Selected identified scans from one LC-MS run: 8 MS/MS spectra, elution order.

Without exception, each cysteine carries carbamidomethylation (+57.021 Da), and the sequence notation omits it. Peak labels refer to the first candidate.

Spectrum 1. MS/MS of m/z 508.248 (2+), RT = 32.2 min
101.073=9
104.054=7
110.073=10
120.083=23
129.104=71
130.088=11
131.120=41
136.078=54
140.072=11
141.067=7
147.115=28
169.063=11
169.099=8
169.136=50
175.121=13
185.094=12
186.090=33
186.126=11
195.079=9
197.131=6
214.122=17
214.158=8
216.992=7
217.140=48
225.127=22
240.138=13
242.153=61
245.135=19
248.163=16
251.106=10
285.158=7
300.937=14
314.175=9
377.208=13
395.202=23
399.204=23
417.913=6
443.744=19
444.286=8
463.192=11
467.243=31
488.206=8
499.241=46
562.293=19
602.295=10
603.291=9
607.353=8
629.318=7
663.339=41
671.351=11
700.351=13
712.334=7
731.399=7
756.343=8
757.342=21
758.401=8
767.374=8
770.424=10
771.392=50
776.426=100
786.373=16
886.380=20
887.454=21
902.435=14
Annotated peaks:
147.115  y1 +K
248.163  y2 +T
395.202  y3 +M(ox)
671.351  y5 +YL
786.373  y6 +D
129.104  y1-H2O
130.088  y1-NH3
444.286  y4-CH4SO
607.353  y5-CH4SO
603.291  b5-H2O
101.073  a1
499.241  precursor-H2O^2+
104.054  imm. M
136.078  imm. Y
Best hit: QTDYLM(ox)TK, very strong
Explained intensity: 25%

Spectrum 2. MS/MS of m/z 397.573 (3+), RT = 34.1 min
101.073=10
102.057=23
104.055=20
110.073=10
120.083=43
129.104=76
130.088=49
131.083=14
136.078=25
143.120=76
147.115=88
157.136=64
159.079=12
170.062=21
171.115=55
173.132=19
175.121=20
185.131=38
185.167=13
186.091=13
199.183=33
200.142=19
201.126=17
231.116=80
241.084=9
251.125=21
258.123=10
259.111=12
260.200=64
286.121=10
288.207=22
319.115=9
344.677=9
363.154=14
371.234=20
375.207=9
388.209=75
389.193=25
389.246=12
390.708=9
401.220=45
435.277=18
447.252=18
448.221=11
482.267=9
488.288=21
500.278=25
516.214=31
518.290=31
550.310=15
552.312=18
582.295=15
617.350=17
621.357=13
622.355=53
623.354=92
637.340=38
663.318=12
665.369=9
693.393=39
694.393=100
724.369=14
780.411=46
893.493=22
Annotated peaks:
147.115  y1 +K
617.350  y5
780.411  y6 +Y
390.708  y6^2+
893.493  y7 +I
447.252  y7^2+
185.131  b2 +IA
129.104  y1-H2O
130.088  y1-NH3
157.136  a2
136.078  imm. Y
Best hit: IAIIYNNNKK, very strong
Explained intensity: 24%

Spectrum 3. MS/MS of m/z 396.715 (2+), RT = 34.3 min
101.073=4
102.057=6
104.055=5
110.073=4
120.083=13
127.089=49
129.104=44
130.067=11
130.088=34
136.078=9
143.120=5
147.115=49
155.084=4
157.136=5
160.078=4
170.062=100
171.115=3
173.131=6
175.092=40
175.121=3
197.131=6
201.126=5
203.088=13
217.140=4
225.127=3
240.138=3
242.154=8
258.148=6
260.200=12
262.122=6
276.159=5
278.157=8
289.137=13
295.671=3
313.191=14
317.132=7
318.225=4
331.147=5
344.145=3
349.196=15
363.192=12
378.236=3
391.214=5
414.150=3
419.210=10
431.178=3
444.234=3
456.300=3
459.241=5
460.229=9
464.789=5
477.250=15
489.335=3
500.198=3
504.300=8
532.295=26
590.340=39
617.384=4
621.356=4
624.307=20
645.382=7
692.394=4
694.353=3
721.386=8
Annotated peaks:
147.115  y1 +K
278.157  y2 +M
349.196  y3 +A
590.340  y5 +IQ
295.671  y5^2+
721.386  y6 +M
203.088  b2 +AM
444.234  b4 +IQ
129.104  y1-H2O
130.088  y1-NH3
459.241  y4-H2O
460.229  y4-NH3
175.092  a2
313.191  int. IQA
331.147  int. QAM
101.073  imm. Q
104.055  imm. M
Best hit: AMIQAMK, very strong
Explained intensity: 40%

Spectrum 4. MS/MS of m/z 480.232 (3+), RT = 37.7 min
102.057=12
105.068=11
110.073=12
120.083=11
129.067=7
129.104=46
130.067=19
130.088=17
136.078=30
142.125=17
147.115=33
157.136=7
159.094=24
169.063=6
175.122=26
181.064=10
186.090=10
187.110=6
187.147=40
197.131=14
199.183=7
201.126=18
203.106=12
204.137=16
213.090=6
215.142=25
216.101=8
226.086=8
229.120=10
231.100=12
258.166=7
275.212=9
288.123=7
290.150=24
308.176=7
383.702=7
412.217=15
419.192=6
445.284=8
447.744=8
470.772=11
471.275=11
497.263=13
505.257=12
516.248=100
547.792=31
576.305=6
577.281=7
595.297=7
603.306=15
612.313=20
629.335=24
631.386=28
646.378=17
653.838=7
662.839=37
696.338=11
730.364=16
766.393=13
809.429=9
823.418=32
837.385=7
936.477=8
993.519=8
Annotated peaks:
147.115  y1 +K
204.137  y2 +G
447.744  y8^2+
505.257  y9^2+ +D
129.104  y1-H2O
130.088  y1-NH3
187.110  y2-NH3
226.086  b2-H2O
102.057  a1
216.101  a2
120.083  imm. F
159.094  imm. W
Best hit: ENWDATFKQDGK, strong
Explained intensity: 20%
Probably mixed in: ITETGLGHIPEDR, 3+, precursor 479.92. Ions: y1 175.122, b2 215.142, y2 290.150, y3 419.192, y4 516.248, y5 629.335, y6 766.393, b8 809.429, y7 823.418, y9 993.519

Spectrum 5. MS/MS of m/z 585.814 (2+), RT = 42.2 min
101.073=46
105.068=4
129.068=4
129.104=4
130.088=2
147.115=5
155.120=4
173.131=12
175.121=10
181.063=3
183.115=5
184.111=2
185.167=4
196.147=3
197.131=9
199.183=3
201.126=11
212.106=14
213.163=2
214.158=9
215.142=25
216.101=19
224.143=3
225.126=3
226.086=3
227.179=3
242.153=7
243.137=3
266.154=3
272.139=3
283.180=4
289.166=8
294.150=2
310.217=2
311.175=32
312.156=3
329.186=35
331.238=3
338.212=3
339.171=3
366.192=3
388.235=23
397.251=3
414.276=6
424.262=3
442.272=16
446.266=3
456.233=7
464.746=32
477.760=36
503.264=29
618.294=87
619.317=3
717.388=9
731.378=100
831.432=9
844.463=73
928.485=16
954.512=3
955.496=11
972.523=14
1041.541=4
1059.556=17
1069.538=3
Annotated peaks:
147.115  y1 +K
331.238  y3 +AL
446.266  y4 +D
717.388  y7 +VGD
831.432  y8 +N
928.485  y9 +P
464.746  y9^2+
243.137  b2 +EI
129.104  y1-H2O
130.088  y1-NH3
456.233  y9-NH3^2+
225.126  b2-H2O
215.142  a2
Best hit: EIPNVGDDALK, strong
Explained intensity: 14%

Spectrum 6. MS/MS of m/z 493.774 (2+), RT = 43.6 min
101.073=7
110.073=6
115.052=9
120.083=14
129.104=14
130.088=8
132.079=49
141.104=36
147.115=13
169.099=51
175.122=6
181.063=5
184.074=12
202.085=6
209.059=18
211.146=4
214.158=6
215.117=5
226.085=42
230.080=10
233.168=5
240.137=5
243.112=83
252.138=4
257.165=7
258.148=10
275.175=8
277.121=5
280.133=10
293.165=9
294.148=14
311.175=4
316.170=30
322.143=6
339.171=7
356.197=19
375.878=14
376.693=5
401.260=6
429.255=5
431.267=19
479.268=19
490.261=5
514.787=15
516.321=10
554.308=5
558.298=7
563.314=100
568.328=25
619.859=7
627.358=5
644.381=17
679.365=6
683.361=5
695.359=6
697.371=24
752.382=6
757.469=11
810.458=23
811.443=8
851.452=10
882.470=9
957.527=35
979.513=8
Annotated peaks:
175.122  y1 +R
516.321  y4 +EVL
644.381  y5 +Q
757.469  y6 +L
230.080  b2 +ND
627.358  y5-NH3
202.085  a2
101.073  imm. Q
Best hit: NDLQEVLR, strong
Explained intensity: 7%

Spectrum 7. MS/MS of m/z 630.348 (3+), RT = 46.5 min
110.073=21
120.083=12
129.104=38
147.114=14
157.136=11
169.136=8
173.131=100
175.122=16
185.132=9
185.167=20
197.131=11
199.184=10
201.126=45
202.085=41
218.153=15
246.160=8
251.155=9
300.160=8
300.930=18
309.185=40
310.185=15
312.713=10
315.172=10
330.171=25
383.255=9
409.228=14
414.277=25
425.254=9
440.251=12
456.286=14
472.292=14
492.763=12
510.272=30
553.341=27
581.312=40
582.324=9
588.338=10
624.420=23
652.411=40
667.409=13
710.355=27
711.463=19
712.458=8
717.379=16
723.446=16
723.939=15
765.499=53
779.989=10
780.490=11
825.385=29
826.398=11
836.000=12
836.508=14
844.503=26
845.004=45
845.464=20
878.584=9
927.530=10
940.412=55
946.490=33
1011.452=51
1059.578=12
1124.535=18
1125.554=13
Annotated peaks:
175.122  y1 +R
246.160  y2 +A
409.228  y3 +Y
510.272  y4 +T
581.312  y5 +A
710.355  y6 +E
825.385  y7 +D
940.412  y8 +D
1011.452  y9 +A
1124.535  y10 +L
717.379  y13^2+ +PVI
456.286  b4
553.341  b5 +P
652.411  b6 +V
765.499  b7 +I
383.255  b7^2+
878.584  b8 +L
185.167  a2
300.160  int. LAD
Best hit: VIKDPVILADDEATYAR, very strong
Explained intensity: 36%
Probably mixed in: TVEILKQDLHSPLPVAK, 3+, precursor 630.04. Ions: y1 147.114, b2 201.126, y2 218.153, b3 330.171, y4 414.277, y6 624.420, b8 927.530

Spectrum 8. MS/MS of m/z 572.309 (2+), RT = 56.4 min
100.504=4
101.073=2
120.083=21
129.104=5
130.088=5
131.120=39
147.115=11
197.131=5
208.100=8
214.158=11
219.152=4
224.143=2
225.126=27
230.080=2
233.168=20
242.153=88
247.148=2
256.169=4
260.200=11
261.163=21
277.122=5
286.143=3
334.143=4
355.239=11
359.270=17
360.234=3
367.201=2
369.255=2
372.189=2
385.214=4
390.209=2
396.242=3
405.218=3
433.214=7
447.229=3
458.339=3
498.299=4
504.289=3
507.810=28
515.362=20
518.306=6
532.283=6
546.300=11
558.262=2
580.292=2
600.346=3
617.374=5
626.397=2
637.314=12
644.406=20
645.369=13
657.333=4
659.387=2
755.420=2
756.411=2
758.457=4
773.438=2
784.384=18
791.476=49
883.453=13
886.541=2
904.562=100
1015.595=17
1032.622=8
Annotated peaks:
580.292  y5
637.314  y6 +G
784.384  y7 +F
883.453  y8 +V
261.163  b2 +LF
360.234  b3 +V
233.168  a2
120.083  imm. F
Best hit: LFVFGSNFGR, strong
Explained intensity: 15%

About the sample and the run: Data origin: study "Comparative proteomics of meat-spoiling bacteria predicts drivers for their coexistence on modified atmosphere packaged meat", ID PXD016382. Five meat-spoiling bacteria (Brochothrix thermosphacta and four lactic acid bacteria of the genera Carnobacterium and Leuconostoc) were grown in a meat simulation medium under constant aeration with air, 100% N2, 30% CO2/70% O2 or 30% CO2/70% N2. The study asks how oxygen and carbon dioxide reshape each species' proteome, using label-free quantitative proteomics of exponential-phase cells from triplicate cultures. The sample: material: bacterial cells; medium: meat simulation medium; time: exponential growth phase. The digestion used trypsin. Spectra were recorded on Q Exactive HF-X using HCD fragmentation.